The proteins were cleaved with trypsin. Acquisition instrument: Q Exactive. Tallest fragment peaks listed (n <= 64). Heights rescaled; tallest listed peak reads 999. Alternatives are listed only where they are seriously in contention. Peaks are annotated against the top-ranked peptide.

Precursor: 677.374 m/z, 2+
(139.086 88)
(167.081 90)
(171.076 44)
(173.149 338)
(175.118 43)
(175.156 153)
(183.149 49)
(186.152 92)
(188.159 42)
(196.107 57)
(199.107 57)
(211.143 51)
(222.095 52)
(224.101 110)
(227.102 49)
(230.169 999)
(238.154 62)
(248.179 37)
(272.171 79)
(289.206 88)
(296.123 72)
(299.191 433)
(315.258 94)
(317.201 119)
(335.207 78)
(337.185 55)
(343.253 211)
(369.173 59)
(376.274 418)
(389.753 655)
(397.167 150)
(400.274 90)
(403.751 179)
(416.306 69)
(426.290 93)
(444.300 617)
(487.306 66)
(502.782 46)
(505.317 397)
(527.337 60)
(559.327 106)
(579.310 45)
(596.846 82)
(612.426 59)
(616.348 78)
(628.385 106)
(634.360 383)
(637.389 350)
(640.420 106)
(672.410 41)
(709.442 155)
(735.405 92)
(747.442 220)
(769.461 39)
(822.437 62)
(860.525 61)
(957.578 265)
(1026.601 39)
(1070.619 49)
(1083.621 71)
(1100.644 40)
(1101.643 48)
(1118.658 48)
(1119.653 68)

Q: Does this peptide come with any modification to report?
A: Yes, the peptide bears a TMT 6/10/11-plex tag on the N-terminus, phosphorylation on S1 and a TMT 6/10/11-plex tag on K7.

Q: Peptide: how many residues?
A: 7 residues.

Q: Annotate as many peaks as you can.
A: 230.169 = whole tag; 369.173 = a1; 376.274 = y1; 397.167 = b1; 487.306 = y2-H2O; 505.317 = y2; 579.310 = a3; 616.348 = y3-H2O; 628.385 = p-H3PO4++; 634.360 = y3; 747.442 = y4; 860.525 = y5; 957.578 = y6

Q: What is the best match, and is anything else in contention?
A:
1. (+229.16)-S(+79.97)PILEEK(+229.16) | 99%

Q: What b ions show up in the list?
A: b1.

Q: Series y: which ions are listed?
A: y1, y2, y3, y4, y5 and y6.

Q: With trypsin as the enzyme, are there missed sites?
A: Zero.